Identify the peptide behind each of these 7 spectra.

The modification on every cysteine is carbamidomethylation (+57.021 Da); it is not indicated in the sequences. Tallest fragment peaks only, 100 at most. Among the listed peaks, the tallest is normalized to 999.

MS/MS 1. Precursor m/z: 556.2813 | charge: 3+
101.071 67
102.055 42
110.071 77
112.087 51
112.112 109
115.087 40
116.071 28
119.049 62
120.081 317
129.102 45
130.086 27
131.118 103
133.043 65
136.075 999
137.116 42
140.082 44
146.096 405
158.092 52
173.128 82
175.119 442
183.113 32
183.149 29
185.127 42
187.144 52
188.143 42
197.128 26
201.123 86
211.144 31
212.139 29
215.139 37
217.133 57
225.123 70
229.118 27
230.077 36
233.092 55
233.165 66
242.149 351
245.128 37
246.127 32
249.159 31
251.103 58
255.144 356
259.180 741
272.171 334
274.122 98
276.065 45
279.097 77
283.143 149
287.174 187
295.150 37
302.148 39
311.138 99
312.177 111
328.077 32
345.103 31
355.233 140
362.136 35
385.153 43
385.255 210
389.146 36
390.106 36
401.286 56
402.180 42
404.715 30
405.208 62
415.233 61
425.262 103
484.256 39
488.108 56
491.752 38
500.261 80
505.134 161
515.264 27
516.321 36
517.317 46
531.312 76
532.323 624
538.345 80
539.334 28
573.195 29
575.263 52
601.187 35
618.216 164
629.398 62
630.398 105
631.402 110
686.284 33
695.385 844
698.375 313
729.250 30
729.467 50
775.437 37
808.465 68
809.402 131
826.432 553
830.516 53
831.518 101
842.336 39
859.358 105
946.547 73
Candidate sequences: {"IQLCDNDIYFIPR": 0.99}
Cleavages seen: 9 of 12 | Protein match: Lysine-specific demethylase 9 (RSBN1, Q5VWQ0) | Residues: 668-680
Fragment ions: 101.071 is Q immonium, 112.087 is R-NH3 immonium, 120.081 is F immonium, 133.043 is C(cam) immonium, 136.075 is Y immonium, 158.092 is y1-NH3, 175.119 is y1, 183.149 is int(IP-CO), 201.123 is int(DI-CO), 211.144 is int(IP), 225.123 is b2-NH3, 229.118 is int(DI), 230.077 is int(DN), 242.149 is b2, 246.127 is int(LC-CO), 255.144 is y2-NH3, 272.171 is y2, 274.122 is int(LC), 276.065 is int(CD), 283.143 is int(YF-CO), 311.138 is int(YF), 345.103 is int(DND), 355.233 is b3, 385.255 is y3, 389.146 is int(LCD), 390.106 is int(CDN), 402.180 is int(QLC), 505.134 is int(CDND), 515.264 is b4, 532.323 is y4, 695.385 is y5, 808.465 is y6, 842.336 is b7-NH3, 859.358 is b7

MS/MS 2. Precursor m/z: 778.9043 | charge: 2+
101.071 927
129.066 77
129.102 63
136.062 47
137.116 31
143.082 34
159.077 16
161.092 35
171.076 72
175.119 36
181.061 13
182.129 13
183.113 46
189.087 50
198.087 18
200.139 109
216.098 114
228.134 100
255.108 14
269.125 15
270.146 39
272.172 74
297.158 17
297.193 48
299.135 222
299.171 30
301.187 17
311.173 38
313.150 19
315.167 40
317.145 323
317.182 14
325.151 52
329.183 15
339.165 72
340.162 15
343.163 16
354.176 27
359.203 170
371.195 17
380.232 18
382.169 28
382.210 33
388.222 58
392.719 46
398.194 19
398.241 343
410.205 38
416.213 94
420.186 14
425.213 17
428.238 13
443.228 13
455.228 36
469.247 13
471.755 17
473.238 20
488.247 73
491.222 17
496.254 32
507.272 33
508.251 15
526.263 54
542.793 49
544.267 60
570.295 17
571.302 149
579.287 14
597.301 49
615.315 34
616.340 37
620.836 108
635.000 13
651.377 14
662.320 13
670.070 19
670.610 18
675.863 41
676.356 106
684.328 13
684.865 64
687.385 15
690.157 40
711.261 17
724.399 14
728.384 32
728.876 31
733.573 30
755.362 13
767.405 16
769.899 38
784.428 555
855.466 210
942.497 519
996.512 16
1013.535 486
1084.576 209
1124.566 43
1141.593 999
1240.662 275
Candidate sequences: {"TSQVGAASAPAKESPR": 0.99}
Cleavages seen: 15 of 15 | Protein match: Treacle protein (TCOF1, Q13428) | Residues: 368-383
Fragment ions: 101.071 is Q immonium, 129.066 is int(GA), 143.082 is int(AA), 159.077 is int(AS), 161.092 is a2, 171.076 is b2-H2O, 175.119 is y1, 189.087 is b2, 198.087 is int(SQ-H2O), 200.139 is int(AK), 216.098 is int(SQ), 228.134 is int(QV), 272.172 is y2, 297.158 is int(SQV-H2O), 297.193 is int(PAK), 299.135 is b3-H2O, 299.171 is int(VGAA), 311.173 is int(AKE-H2O), 315.167 is int(SQV), 317.145 is b3, 329.183 is int(AKE), 359.203 is y3, 388.222 is a4, 416.213 is b4, 428.238 is y8++, 455.228 is b5-H2O, 471.755 is y9++, 473.238 is b5, 488.247 is y4, 507.272 is y10++, 526.263 is b6-H2O, 542.793 is y11++, 544.267 is b6, 571.302 is y12++, 597.301 is b7-H2O, 615.315 is b7, 616.340 is y5, 620.836 is y13++, 675.863 is y14-H2O++, 676.356 is y14-NH3++, 684.328 is b8-H2O, 684.865 is y14++, 687.385 is y6, 728.384 is y15++, 755.362 is b9-H2O, 767.405 is y7-NH3, 769.899 is precursor-H2O++, 784.428 is y7, 855.466 is y8, 942.497 is y9, 996.512 is y10-NH3, 1013.535 is y10, 1084.576 is y11, 1124.566 is y12-NH3, 1141.593 is y12, 1240.662 is y13

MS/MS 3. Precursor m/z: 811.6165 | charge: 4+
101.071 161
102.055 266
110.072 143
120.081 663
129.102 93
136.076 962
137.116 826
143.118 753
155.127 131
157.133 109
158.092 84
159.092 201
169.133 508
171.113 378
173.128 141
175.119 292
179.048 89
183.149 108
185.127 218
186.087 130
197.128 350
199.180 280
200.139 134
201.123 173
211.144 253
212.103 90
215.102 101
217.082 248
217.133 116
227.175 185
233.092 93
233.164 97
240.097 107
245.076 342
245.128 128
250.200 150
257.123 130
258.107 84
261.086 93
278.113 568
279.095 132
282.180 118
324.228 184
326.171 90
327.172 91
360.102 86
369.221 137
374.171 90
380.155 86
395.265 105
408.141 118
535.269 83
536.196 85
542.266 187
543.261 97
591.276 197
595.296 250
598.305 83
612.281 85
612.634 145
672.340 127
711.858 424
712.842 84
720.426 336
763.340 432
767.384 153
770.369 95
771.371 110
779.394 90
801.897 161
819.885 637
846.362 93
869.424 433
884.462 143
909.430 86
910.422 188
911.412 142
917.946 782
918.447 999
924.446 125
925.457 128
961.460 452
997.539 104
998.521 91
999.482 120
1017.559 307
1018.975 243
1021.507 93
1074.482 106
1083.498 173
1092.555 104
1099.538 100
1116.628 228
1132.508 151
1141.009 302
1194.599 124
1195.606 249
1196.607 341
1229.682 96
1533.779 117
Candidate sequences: {"AVYDEQGTVDEDSPVLTQDRDWEAYWR": 0.99}
Cleavages seen: 12 of 26 | Protein match: DnaJ homolog subfamily C member 9 (DNAJC9, Q8WXX5) | Residues: 76-102
Fragment ions: 101.071 is Q immonium, 102.055 is E immonium, 136.076 is Y immonium, 143.118 is a2, 158.092 is y1-NH3, 159.092 is W immonium, 171.113 is b2, 175.119 is y1, 360.102 is int(DED), 408.141 is int(YDE), 536.196 is int(YDEQ), 591.276 is y8++, 595.296 is y4, 819.885 is y12++, 846.362 is b8-H2O, 869.424 is y13++, 909.430 is y14-NH3++, 910.422 is y6, 917.946 is y14++, 918.447 is y14++ M+1, 961.460 is y15++, 1018.975 is y16++, 1074.482 is y17-H2O++, 1083.498 is y17++, 1132.508 is y18-NH3++, 1141.009 is y18++

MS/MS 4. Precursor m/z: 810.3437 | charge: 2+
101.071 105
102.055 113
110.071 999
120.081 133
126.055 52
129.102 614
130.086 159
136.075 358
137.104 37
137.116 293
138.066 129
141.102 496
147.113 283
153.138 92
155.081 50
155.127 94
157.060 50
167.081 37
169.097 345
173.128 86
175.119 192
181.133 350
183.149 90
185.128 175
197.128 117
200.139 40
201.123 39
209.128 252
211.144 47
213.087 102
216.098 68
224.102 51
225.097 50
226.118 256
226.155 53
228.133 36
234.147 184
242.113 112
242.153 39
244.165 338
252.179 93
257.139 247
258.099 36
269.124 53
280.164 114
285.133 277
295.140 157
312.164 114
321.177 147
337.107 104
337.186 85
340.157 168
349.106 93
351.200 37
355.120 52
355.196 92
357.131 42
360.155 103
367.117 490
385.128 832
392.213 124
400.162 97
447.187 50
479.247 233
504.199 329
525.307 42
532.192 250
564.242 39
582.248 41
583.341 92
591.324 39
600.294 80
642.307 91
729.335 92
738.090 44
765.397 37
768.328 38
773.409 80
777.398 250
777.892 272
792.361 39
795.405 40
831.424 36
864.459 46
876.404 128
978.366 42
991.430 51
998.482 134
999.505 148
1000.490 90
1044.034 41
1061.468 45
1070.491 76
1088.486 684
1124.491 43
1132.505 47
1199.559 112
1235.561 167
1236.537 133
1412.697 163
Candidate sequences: {"CSHFPDFSYSASSK": 0.99}
Cleavages seen: 11 of 13 | Protein match: HMG box transcription factor BBX (BBX, Q8WY36) | Residues: 403-416
Fragment ions: 110.071 is H immonium, 120.081 is F immonium, 129.102 is y1-H2O, 130.086 is y1-NH3, 136.075 is Y immonium, 147.113 is y1, 234.147 is y2, 321.177 is y3, 357.131 is a3, 360.155 is int(FPD), 367.117 is b3-H2O, 385.128 is b3, 392.213 is y4, 447.187 is int(PDFS), 479.247 is y5, 504.199 is a4, 532.192 is b4, 642.307 is y6, 729.335 is y7, 876.404 is y8, 978.366 is b8, 991.430 is y9, 1070.491 is y10-H2O, 1088.486 is y10, 1235.561 is y11

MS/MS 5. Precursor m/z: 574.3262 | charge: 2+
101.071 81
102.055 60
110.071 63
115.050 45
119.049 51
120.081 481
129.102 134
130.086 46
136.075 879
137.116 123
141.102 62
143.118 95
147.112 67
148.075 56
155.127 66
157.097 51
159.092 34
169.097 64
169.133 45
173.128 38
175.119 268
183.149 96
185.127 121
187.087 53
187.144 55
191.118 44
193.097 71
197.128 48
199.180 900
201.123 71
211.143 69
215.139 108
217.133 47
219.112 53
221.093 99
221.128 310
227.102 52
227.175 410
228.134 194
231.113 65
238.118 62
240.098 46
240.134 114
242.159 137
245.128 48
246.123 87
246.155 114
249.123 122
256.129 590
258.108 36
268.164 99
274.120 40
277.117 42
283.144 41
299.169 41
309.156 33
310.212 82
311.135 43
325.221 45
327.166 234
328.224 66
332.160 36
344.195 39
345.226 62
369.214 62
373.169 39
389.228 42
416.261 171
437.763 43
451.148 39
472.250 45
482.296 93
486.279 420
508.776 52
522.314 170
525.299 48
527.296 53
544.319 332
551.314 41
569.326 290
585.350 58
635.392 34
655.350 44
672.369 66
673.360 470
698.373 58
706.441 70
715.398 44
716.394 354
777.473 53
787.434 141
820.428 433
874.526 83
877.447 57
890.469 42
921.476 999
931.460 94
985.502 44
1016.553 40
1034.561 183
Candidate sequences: {"ILTFEQAVAR": 0.99}
Cleavages seen: 9 of 9 | Protein match: TATA box-binding protein-associated factor RNA polymerase I subunit D (TAF1D, Q9H5J8) | Residues: 149-158
Fragment ions: 101.071 is Q immonium, 102.055 is E immonium, 120.081 is F immonium, 175.119 is y1, 199.180 is a2, 227.175 is b2, 246.155 is y2, 299.169 is int(QAV), 310.212 is b3-H2O, 328.224 is b3, 345.226 is y3, 416.261 is y4, 508.776 is y9-H2O++, 527.296 is y5-NH3, 544.319 is y5, 655.350 is y6-H2O, 673.360 is y6, 820.428 is y7, 921.476 is y8, 1016.553 is y9-H2O, 1034.561 is y9

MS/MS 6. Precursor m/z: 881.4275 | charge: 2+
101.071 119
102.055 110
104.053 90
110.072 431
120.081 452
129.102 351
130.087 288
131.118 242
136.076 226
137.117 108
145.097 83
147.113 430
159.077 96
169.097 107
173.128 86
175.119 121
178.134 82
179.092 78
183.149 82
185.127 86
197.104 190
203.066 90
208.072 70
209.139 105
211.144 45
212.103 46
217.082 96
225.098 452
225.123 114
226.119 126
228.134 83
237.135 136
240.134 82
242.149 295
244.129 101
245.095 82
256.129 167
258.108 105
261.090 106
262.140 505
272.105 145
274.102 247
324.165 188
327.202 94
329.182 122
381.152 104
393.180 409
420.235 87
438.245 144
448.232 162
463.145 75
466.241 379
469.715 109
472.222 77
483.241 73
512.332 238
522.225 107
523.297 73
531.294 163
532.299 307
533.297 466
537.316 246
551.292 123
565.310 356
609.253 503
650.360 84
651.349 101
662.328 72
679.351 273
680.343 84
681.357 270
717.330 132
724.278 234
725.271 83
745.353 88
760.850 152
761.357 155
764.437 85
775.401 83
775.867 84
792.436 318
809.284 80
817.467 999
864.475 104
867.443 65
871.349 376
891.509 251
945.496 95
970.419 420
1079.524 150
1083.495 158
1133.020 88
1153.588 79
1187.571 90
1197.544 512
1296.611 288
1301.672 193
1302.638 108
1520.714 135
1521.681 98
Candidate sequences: {"LQSHVNIVFDSEMDK": 0.99}
Cleavages seen: 13 of 14 | Protein match: DNA-directed RNA polymerase I subunit RPA1 (POLR1A, O95602) | Residues: 394-408
Fragment ions: 101.071 is Q immonium, 102.055 is E immonium, 104.053 is M immonium, 110.072 is H immonium, 120.081 is F immonium, 129.102 is y1-H2O, 130.087 is y1-NH3, 147.113 is y1, 197.104 is int(SH-CO), 203.066 is int(DS), 209.139 is int(HV-CO), 217.082 is int(SE), 225.098 is int(SH), 225.123 is b2-NH3, 228.134 is int(NI), 237.135 is int(HV), 242.149 is b2, 244.129 is y2-H2O, 261.090 is int(EM), 262.140 is y2, 324.165 is int(SHV), 327.202 is int(VNI), 329.182 is b3, 393.180 is y3, 438.245 is a4, 448.232 is b4-H2O, 466.241 is b4, 522.225 is y4, 537.316 is a5, 565.310 is b5, 609.253 is y5, 662.328 is b6-NH3, 679.351 is b6, 724.278 is y6, 760.850 is y13++, 761.357 is y13++ M+1, 764.437 is a7, 775.401 is b7-NH3, 792.436 is b7, 871.349 is y7, 891.509 is b8, 970.419 is y8, 1083.495 is y9, 1153.588 is b10, 1197.544 is y10, 1296.611 is y11, 1520.714 is y13

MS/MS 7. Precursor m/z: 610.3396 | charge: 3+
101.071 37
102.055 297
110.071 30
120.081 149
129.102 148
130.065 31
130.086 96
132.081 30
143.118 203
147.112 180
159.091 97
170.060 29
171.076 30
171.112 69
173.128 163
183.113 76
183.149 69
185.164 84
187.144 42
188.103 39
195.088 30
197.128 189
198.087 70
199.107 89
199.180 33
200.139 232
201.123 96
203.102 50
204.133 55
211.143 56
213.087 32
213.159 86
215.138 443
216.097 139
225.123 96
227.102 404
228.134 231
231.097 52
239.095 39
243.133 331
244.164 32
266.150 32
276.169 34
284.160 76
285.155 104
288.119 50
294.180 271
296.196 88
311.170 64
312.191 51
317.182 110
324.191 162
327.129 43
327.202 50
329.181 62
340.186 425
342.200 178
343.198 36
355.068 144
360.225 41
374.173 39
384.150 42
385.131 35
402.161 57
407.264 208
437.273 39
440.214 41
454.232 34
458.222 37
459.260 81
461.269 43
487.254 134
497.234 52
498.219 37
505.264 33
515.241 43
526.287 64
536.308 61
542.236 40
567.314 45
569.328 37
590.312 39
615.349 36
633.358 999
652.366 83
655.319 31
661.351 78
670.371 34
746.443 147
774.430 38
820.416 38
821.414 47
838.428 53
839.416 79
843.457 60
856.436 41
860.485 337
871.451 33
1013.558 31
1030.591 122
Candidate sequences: {"ELVLNTEGINLPELFK": 0.99}
Cleavages seen: 13 of 15 | Protein match: DNA-directed RNA polymerase I subunit RPA1 (POLR1A, O95602) | Residues: 1575-1590
Fragment ions: 102.055 is a1, 120.081 is F immonium, 129.102 is y1-H2O, 130.086 is y1-NH3, 143.118 is int(GI-CO), 147.112 is y1, 171.112 is int(GI), 183.149 is int(LP-CO), 185.164 is int(LV-CO), 188.103 is int(NT-CO), 198.087 is int(NT-H2O), 199.107 is int(PE-CO), 200.139 is int(LN-CO), 203.102 is int(TE-CO), 204.133 is y3++, 211.143 is int(LP), 213.087 is int(TE-H2O), 213.159 is int(LV), 215.138 is a2, 216.097 is int(NT), 225.123 is b2-H2O, 227.102 is int(PE), 228.134 is int(LN), 231.097 is int(TE), 243.133 is b2, 276.169 is y2-H2O, 285.155 is int(GIN), 288.119 is int(TEG), 294.180 is y2, 311.170 is int(LNT-H2O), 317.182 is y5++, 324.191 is b3-H2O, 327.202 is int(VLN), 329.181 is int(LNT), 340.186 is int(LPE), 342.200 is b3, 402.161 is int(NTEG), 407.264 is y3, 437.273 is b4-H2O, 458.222 is int(LNTE), 487.254 is int(PELF), 536.308 is y4, 569.328 is b5, 615.349 is y5-H2O, 633.358 is y5, 652.366 is b6-H2O, 670.371 is b6, 746.443 is y6, 838.428 is b8-H2O, 839.416 is b8-NH3, 843.457 is y7-NH3, 856.436 is b8, 860.485 is y7, 1013.558 is y9-NH3, 1030.591 is y9

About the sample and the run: Sample species: Homo sapiens. The study seeks nuclear proteins that bind specifically to nucleosomes carrying H2A lysine 119 monoubiquitination. Immobilised unmodified H2A or H2AK119ub1 mononucleosomes were incubated with SILAC light or heavy 293T nuclear extracts, and the pull-downs were combined and analysed in forward and label-swapped reverse experiments, each in duplicate. Conditions of this sample: strain: HEK293T; material: nuclear extract pull-down; extract: mononucleosome pull-down, in-gel digest; bait: H2AK119ub1 mononucleosome and unmodified H2A mononucleosome mixed. Proteolysis was carried out with trypsin. The instrument in this experiment was Q Exactive; ions were fragmented by HCD.